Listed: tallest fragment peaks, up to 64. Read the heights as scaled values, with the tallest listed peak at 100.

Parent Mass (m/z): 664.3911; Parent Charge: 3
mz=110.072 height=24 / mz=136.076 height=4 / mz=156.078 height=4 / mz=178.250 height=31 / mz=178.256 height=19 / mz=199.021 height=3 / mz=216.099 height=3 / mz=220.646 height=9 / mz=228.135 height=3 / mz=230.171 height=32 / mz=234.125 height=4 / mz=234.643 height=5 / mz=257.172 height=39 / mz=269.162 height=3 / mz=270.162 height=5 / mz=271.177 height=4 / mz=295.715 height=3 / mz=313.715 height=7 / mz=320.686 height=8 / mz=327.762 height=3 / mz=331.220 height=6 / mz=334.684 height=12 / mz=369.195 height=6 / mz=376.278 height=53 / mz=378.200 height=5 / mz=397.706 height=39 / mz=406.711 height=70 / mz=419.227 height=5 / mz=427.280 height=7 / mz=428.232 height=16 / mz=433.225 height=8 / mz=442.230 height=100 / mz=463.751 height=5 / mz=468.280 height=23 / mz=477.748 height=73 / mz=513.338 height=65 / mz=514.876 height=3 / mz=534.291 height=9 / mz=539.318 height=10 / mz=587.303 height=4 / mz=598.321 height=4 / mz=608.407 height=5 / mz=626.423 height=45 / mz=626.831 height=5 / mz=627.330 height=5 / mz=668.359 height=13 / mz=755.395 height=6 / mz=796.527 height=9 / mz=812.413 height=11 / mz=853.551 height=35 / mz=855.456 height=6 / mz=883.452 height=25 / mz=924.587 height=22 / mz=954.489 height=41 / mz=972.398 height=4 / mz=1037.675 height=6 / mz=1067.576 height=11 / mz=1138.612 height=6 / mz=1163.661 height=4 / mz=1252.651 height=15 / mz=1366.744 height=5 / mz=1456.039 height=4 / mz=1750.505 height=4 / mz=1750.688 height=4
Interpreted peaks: [(376.278, "y1"), (513.338, "y2"), (257.172, "y2^2"), (626.423, "y3"), (313.715, "y3^2"), (796.527, "y5"), (853.551, "y6"), (427.280, "y6^2"), (924.587, "y7"), (1037.675, "y8"), (331.220, "b1"), (468.280, "b2"), (234.643, "b2^2"), (539.318, "b3"), (270.162, "b3^2"), (668.359, "b4"), (334.684, "b4^2"), (755.395, "b5"), (378.200, "b5^2"), (812.413, "b6"), (406.711, "b6^2"), (883.452, "b7"), (442.230, "b7^2"), (954.489, "b8"), (477.748, "b8^2"), (1067.576, "b9"), (534.291, "b9^2"), (1138.612, "b10"), (598.321, "b11^2"), (1252.651, "b12"), (626.831, "b12^2"), (608.407, "y3-18"), (369.195, "b5-18^2"), (397.706, "b6-18^2"), (433.225, "b7-18^2"), (855.456, "a7"), (216.099, "SGA internal"), (228.135, "GGI internal"), (110.072, "immonium H"), (230.171, "cleaved tag"), (627.330, "b12^2 iso1")]
Proposed peptide: [+229.1629]-THAESGAALAGGILHK[+229.1629], 0.99
Chemical formula: C82[13C]8H149N23[15N]2O25
Monoisotopic mass: 1990.1366 Da
Precursor error: +7.5 ppm
Share of listed intensity explained: 85%
Bond coverage: 15 of 15
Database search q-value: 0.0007
Protein's organism: Desulfitobacterium hafniense

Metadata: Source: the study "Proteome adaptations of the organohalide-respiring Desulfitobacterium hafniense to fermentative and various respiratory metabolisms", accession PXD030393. The material is from Desulfitobacterium hafniense DCB-2. Conditions of this sample: strain: DCB-2; material: cells; extract: OFF-Gel peptide fraction; fraction: 10. Proteolytic enzyme: trypsin. The mass spectrometer used was Orbitrap Fusion Lumos, with HCD as the fragmentation method.